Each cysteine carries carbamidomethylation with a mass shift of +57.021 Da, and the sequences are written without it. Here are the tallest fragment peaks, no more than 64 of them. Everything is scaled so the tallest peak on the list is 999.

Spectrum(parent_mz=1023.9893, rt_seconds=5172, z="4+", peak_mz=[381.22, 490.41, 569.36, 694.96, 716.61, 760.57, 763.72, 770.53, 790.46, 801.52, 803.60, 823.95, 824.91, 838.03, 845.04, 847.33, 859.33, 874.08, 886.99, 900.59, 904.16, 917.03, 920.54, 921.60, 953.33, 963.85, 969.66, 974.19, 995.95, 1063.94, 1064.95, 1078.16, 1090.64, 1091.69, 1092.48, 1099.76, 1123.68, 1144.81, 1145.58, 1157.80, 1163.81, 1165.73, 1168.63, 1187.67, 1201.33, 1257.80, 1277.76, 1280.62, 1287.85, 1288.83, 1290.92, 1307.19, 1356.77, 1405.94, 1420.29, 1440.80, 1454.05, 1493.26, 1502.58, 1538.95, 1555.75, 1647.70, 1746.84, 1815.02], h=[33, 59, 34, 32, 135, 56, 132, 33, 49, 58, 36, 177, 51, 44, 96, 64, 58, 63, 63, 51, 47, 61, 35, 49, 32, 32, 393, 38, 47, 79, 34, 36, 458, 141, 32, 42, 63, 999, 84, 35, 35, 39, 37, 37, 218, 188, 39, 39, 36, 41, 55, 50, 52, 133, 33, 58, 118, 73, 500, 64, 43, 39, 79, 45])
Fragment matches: 1144.81: y20++ | 1502.58: y27++ | 1090.64: b11+ | 969.66: y26+++ | 1201.33: y21++ | 1257.80: y22++ | 1091.69: b11+ 13C | 763.72: y20+++ | 1454.05: y26++ | 1746.84: y15+ | 1123.68: b22++ | 874.08: y15++ | 1356.77: y24++ | 790.46: b16++ | 1187.67: b12+ | 920.54: b9+
Hits:
1. KCSGTEASVVAPPPVVLLPDVETPSEEDCMFGNGKGYR (90%)
Modifications: only the fixed ones | Backbone bonds with an ion: 9 of 37 | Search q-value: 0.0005 | Protein match: Plasminogen (PLG, P00747) | Protein positions: 453-490 | Species: Homo sapiens | Measured neutral mass: 4091.928 Da | Residues whose order the peaks leave open: K1-V9, V10-A11, P19-E22, P24-R38

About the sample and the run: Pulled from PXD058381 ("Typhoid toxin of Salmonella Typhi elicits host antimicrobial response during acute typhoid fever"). The sample was obtained from Homo sapiens. The sample: material: blood plasma, immunodepleted of 14 abundant proteins. The proteins had been digested by trypsin. For these measurements the instrument was LTQ Orbitrap Elite and fragmentation was done by CID. Fragments were measured at unit resolution, so match them within 0.5 m/z.